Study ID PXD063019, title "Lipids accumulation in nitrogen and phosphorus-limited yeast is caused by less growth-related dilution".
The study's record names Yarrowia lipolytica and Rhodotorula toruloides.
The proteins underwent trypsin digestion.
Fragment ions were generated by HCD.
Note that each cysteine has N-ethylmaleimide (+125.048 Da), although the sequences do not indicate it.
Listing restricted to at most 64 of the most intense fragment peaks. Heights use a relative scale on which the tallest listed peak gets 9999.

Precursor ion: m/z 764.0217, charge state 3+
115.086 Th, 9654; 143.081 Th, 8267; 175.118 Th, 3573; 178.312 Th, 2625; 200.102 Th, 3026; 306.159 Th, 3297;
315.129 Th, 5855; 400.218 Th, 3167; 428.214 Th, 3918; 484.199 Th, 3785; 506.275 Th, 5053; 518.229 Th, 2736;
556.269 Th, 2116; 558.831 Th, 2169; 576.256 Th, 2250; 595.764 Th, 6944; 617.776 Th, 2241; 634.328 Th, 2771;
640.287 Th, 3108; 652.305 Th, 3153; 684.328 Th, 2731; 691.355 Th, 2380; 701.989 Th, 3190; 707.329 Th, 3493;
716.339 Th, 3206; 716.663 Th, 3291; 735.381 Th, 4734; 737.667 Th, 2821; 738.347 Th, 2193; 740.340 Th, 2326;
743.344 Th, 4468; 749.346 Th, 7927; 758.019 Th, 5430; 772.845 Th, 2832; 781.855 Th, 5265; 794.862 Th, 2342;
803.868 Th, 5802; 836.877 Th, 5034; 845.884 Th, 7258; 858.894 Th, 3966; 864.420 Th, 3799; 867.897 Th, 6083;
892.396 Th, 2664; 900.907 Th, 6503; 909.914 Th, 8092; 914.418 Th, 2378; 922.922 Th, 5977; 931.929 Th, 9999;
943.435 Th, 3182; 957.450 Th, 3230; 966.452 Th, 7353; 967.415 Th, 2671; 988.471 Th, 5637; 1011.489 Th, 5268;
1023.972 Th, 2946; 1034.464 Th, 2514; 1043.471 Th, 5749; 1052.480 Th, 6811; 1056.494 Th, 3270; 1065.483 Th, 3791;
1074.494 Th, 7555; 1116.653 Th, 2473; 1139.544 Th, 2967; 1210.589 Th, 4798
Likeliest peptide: unidentified